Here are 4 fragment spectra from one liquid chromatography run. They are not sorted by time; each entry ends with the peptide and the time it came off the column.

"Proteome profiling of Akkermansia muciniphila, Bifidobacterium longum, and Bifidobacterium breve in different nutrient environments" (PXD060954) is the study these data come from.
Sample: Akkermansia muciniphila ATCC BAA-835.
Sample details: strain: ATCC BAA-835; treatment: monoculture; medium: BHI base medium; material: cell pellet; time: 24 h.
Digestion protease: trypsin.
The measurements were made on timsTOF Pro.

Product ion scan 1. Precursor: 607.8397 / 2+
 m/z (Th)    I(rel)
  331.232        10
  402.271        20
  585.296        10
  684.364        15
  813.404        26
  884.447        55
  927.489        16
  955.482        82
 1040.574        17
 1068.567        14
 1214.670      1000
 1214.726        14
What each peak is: 331.232 (y3 +AIK), 402.271 (y4 +A), 585.296 (b5), 684.364 (b6 +V), 813.404 (b7 +E), 884.447 (b8 +A), 955.482 (b9 +A), 1068.567 (b10 +I), 927.489 (a9), 1040.574 (a10), 1214.670 (p)
Peptide: ALRDEVEAAIK
Estimated confidence: 99%
Eluted at 14.8 min

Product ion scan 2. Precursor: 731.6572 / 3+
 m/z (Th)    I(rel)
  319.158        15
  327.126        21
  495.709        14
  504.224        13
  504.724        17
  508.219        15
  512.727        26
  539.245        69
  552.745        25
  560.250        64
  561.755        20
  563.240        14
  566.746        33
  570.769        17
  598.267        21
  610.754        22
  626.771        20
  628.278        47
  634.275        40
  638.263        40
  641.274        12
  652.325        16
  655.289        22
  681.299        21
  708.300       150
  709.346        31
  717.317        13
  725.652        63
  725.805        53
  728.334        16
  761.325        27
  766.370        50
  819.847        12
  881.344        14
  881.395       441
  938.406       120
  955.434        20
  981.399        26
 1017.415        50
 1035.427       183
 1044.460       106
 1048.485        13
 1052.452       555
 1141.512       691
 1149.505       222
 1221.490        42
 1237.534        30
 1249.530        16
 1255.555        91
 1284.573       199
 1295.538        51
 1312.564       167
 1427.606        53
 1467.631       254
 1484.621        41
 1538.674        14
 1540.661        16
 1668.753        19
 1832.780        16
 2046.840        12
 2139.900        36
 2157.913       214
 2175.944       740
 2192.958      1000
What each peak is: 319.158 (y3 +GDK), 539.245 (y5 +GY), 652.325 (y6 +I), 709.346 (y7 +G), 766.370 (y8 +G), 881.395 (y9 +N[+0.9840]), 1044.460 (y10 +Y), 1141.512 (y11 +P), 1255.555 (y12 +N), 628.278 (y12^2+), 1467.631 (y14 +PD), 1538.674 (y15 +A), 508.219 (b4), 655.289 (b5 +F), 938.406 (b8 +APD), 1052.452 (b9 +N), 1149.505 (b10 +P), 1312.564 (b11 +Y), 1427.606 (b12 +N[+0.9840]), 1484.621 (b13 +G), 2046.840 (b19), 1237.534 (y12-18), 725.805 (y14-17^2+), 761.325 (y15-17^2+), 638.263 (b5-17), 1035.427 (b9-17), 566.746 (b10-17^2+), 1295.538 (b11-17), 1284.573 (a11), 725.652 (p-18^3+), 2192.958 (p), 327.126 (internal-PDN)
Peptide: QQNHFAPDNPYN[+0.9840]GGIGYGDK
Estimated confidence: 99%
Eluted at 13.3 min

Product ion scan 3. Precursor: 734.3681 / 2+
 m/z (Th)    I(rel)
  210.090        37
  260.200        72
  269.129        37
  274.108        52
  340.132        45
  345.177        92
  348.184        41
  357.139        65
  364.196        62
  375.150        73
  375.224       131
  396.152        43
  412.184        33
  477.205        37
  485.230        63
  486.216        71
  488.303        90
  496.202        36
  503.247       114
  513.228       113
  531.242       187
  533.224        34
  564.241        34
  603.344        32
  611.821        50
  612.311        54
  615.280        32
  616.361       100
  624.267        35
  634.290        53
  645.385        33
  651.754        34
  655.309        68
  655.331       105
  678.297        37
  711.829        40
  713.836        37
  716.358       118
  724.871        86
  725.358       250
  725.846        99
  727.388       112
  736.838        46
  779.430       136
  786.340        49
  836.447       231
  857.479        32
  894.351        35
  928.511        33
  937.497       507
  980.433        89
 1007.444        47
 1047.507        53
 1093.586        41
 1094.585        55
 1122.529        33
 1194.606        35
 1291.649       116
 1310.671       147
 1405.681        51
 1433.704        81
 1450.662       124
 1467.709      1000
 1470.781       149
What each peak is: 260.200 (y2 +LK), 375.224 (y3 +D), 488.303 (y4 +L), 616.361 (y5 +Q), 779.430 (y6 +Y), 836.447 (y7 +G), 937.497 (y8 +T), 1093.586 (y10 +GV), 611.821 (y11^2+ +E), 655.331 (y12^2+ +S), 375.150 (b4), 531.242 (b6 +GV), 980.433 (b10), 1291.649 (y12-18), 357.139 (b4-18), 513.228 (b6-18), 503.247 (a6), 725.358 (p-18^2+), 725.846 (p-17^2+), 1094.585 (y10 iso1)
Peptide: GTSEGVTGYQLDLK
Estimated confidence: 99%
Eluted at 16.0 min

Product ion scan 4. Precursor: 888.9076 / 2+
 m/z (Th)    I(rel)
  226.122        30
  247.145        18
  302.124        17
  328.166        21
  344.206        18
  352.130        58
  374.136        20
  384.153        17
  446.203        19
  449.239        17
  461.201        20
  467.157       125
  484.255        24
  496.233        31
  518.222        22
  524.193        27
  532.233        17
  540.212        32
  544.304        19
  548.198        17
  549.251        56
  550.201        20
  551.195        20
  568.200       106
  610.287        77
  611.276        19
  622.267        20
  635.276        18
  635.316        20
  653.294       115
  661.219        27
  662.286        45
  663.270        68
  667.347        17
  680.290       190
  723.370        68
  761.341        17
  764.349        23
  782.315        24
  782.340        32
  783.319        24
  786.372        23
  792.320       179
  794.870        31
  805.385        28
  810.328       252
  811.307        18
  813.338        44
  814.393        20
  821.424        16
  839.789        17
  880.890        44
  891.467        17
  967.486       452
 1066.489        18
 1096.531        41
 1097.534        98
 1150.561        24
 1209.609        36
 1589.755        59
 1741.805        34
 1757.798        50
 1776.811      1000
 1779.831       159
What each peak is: 496.233 (y4), 610.287 (y5 +N), 723.370 (y6 +L), 967.486 (y8 +PF), 484.255 (y8^2+), 1096.531 (y9 +E), 1209.609 (y10 +L), 794.870 (y13^2+ +YDT), 352.130 (b3 +MGY), 467.157 (b4 +D), 568.200 (b5 +T), 810.328 (b7 +LE), 786.372 (y13-17^2+), 814.393 (y14-18^2+), 550.201 (b5-18), 663.270 (b6-18), 792.320 (b7-18), 540.212 (a5), 782.340 (a7), 1776.811 (p), 635.316 (internal-PFLNY)
Peptide: MGYDTLEPFLNYEGK
Estimated confidence: 99%
Eluted at 22.0 min